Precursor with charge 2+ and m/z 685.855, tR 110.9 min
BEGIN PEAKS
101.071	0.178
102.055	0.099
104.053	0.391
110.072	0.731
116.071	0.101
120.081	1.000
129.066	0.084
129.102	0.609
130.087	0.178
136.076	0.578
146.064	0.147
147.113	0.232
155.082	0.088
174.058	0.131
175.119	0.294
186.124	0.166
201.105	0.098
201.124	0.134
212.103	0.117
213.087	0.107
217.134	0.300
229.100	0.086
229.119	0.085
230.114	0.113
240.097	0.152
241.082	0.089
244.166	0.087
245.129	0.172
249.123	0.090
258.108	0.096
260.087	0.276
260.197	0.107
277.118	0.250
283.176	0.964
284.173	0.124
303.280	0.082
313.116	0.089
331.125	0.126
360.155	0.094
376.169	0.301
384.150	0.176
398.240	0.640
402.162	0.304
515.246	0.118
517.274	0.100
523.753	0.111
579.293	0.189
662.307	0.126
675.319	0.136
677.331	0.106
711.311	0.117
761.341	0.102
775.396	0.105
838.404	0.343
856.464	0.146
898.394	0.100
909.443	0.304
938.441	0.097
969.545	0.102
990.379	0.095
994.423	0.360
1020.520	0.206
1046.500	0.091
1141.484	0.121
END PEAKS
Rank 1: SGDAAIVEMVPGKP (99%)
Modifications: none
Calculated monoisotopic mass: 1369.6912 Da
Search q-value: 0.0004
From protein: Elongation factor 1-alpha 2 (EEF1A2, Q05639)
Residues: 396-409
Precursor neutral mass: 1369.695 Da
Annotated peaks: E immonium at 102.055 | M immonium at 104.053 | y1 at 116.071 | y2 at 244.166 | b3 at 260.087 | y3-H2O at 283.176 | b4-H2O at 313.116 | b4 at 331.125 | b5-H2O at 384.150 | y4 at 398.240 | b5 at 402.162 | b6 at 515.246 | y8 at 856.464 | y9 at 969.545

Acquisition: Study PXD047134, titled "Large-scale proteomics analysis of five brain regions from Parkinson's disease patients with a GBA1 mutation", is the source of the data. The sample was obtained from Homo sapiens. Enzymatic digestion was performed using trypsin. Data were collected with HCD fragmentation on Q Exactive HF.